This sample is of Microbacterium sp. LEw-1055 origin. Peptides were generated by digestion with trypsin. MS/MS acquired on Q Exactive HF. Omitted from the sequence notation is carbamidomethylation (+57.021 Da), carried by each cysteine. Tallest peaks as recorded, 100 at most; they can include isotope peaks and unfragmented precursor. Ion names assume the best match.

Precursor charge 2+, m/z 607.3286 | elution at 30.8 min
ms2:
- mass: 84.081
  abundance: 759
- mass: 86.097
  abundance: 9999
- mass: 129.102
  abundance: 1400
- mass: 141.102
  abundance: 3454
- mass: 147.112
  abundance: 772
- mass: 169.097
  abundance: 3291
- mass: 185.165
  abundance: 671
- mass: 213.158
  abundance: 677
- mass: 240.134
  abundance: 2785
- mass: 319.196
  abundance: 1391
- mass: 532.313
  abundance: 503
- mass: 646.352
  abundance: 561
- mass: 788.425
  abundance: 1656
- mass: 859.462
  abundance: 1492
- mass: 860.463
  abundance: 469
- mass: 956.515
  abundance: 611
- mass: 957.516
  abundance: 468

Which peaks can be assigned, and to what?
- y1, 147.112
- y3, 319.196
- y6, 532.313
- y7, 646.352
- y9, 788.425
- y10, 859.462
- y11, 956.515
- y1-H2O, 129.102
- b3-H2O, 240.134
- internal PA-CO, 141.102
- internal PA, 169.097
- imm(K-NH3), 84.081
- imm(L/I), 86.097
- y10 iso1, 860.463
- y11 iso1, 957.516

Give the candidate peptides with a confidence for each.
GSLPAAANGGVTAK (confidence 0.99)

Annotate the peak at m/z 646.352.
Ion y7 is the peak at m/z 646.352: the last 7 residues (NGGVTAK), charge 1+.

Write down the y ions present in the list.
y1, y3, y6, y7, y9, y10 and y11.